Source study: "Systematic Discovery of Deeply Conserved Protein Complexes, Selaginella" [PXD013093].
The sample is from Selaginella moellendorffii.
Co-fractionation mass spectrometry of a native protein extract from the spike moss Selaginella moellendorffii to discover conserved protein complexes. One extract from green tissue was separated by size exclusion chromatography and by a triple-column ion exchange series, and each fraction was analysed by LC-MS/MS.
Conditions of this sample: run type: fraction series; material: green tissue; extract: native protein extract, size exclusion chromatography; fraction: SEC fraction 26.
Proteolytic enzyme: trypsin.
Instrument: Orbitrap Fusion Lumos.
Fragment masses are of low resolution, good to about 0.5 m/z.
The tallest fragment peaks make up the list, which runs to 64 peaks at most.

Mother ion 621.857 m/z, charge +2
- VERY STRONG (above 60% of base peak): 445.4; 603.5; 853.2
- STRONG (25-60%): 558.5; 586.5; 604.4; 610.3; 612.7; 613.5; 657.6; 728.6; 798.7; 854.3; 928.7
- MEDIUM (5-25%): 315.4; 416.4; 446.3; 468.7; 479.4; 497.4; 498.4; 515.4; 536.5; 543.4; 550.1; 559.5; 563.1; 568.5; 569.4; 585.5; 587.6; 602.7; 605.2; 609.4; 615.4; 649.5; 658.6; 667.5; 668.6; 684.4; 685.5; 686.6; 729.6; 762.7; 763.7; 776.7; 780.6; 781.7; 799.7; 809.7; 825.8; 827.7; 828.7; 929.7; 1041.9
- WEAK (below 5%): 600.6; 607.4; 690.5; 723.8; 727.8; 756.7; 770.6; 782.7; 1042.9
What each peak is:
445.4: y(4)
558.5: y(5)
657.6: y(6)
728.6: y(7)
827.7: y(8)
928.7: y(9)
1041.9: y(10)
315.4: b(3)
416.4: b(4)
515.4: b(5)
586.5: b(6)
685.5: b(7)
798.7: b(8)
497.4: b(5)-H2O
568.5: b(6)-H2O
569.4: b(6)-NH3
667.5: b(7)-H2O
780.6: b(8)-H2O
770.6: a(8)
612.7: parent-H2O++
446.3: y(4) isotope
559.5: y(5) isotope
587.6: b(6) isotope
658.6: y(6) isotope
686.6: b(7) isotope
729.6: y(7) isotope
781.7: b(8)-H2O isotope
799.7: b(8) isotope
828.7: y(8) isotope
929.7: y(9) isotope
1042.9: y(10) isotope
Sequence: NSITVAVIPNSK - 99%
Modified residues: none | Formula: C54H95N15O18 | Monoisotopic mass: 1241.6980 Da | Order not fixed by the main ion series: N1-S2, P9-K12